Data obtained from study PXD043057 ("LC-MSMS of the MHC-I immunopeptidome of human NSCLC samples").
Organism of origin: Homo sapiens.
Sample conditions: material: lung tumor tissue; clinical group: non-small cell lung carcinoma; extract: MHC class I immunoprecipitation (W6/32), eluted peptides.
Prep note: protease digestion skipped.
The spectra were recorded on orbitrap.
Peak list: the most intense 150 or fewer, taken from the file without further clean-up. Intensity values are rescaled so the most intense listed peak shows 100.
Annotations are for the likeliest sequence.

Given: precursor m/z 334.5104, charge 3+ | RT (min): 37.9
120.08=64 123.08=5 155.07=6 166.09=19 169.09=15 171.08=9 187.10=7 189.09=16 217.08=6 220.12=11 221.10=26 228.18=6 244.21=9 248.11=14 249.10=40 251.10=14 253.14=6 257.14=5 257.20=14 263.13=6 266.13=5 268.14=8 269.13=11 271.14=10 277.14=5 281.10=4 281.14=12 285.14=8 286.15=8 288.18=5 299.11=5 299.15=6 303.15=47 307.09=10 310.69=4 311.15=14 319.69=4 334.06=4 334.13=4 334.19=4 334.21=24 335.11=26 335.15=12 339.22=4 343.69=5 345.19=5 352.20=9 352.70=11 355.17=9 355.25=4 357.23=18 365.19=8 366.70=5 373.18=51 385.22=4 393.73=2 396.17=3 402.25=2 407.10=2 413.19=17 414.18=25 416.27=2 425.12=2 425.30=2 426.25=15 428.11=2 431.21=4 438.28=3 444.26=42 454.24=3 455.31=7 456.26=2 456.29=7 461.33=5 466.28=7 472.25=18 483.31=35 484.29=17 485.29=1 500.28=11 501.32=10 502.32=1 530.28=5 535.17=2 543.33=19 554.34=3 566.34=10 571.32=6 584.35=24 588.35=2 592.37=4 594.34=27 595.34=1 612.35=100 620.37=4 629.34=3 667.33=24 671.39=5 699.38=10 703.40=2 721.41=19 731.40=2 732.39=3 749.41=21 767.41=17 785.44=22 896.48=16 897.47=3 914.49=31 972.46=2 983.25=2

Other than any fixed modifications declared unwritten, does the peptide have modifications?
No, none.

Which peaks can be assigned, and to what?
166.09 [y1 +F], 303.15 [y2 +H], 431.21 [y3 +Q], 530.28 [y4 +V], 629.34 [y5 +V], 785.44 [y6 +R], 914.49 [y7 +E], 217.08 [b2 +SE], 373.18 [b3 +R], 187.10 [b3++], 472.25 [b4 +V], 571.32 [b5 +V], 699.38 [b6 +Q], 285.14 [y2-H2O], 413.19 [y3-H2O], 414.18 [y3-NH3], 896.48 [y7-H2O], 897.47 [y7-NH3], 355.17 [b3-H2O], 454.24 [b4-H2O], 189.09 [a2], 345.19 [a3], 444.26 [a4], 543.33 [a5], 671.39 [a6], 355.25 [int. RVV], 365.19 [int. VQH], 385.22 [int. ERV], 483.31 [int. RVVQ], 484.29 [int. ERVV], 120.08 [immonium F], 485.29 [int. ERVV iso1]

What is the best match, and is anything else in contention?
SERVVQHF
P(correct): 99%

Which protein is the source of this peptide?
Inositol 1,4,5-trisphosphate-gated calcium channel ITPR2 (ITPR2, Q14571), residues 1289 to 1296.

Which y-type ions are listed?
y1, y2, y3, y4, y5, y6 and y7.